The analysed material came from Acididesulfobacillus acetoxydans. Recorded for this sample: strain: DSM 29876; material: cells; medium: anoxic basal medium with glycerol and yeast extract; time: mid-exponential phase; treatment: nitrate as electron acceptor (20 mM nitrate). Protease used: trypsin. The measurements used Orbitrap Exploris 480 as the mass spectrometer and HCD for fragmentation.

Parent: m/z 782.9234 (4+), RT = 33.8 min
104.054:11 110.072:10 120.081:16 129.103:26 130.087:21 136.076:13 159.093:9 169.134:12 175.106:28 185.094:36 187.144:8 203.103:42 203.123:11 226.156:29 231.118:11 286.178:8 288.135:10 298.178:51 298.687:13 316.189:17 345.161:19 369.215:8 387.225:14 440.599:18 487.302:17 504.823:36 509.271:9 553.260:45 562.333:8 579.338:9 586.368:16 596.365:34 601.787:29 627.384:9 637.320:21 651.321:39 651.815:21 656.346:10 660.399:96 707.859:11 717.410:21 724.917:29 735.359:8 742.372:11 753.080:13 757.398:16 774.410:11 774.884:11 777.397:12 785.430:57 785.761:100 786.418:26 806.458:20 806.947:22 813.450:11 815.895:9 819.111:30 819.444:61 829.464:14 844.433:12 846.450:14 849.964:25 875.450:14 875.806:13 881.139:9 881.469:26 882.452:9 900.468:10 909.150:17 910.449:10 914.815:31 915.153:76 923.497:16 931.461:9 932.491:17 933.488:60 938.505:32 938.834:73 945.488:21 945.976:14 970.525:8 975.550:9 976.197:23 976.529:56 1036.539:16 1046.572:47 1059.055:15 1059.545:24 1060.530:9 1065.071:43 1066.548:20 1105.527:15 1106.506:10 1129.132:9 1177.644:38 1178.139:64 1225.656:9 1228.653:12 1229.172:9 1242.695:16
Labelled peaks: 596.37 = y5, 298.69 = y5^2, 504.82 = y9^2, 562.33 = y10^2, 660.40 = y12^2, 440.60 = y12^3, 724.92 = y13^2, 806.46 = y14^2, 849.96 = y15^2, 923.50 = y16^2, 1036.54 = y18^2, 1065.07 = y19^2, 1129.13 = y20^2, 753.08 = y20^3, 1177.64 = y21^2, 785.43 = y21^3, 819.11 = y22^3, 881.14 = y23^3, 914.82 = y24^3, 938.51 = y25^3, 976.20 = y26^3, 203.10 = b2, 316.19 = b3, 387.23 = b4, 579.34 = y5-NH3, 185.09 = b2-H2O, 298.18 = b3-H2O, 369.22 = b4-H2O, 656.35 = b6-H2O, 757.40 = b7-H2O, 175.11 = a2, 286.18 = TLA internal, 120.08 = immonium F, 136.08 = immonium Y, 159.09 = immonium W, 785.76 = y21^3 iso1, 819.44 = y22^3 iso1, 881.47 = y23^3 iso1, 915.15 = y24^3 iso1, 938.83 = y25^3 iso1, 976.53 = y26^3 iso1, 1178.14 = y21^2 iso1
Match: TTLATWTPKGPEFSYEPVDVSLIPPRAR
Assignment confidence: secure, 99%
Runners-up: nothing close
Modified residues: none
Chemical formula: C144H222N36O42
Calculated monoisotopic mass: 3127.6342 Da
Precursor error: +9.7 ppm
Matched intensity: 58%
Bond coverage: 17 of 27
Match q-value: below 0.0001
Protein: succinate dehydrogenase (DEACI_2530, A0A8S0X5Q6)
Residues: 545-572
Probable second peptide in the scan: MVNIAMHGHNPVLSEMVVAAAR, 3+, precursor 783.07. Ions: 231.12 = b2, 345.16 = b3, 487.30 = y5, 586.37 = y6, 717.41 = y7, 933.49 = y9, 1046.57 = y10, 1242.70 = y12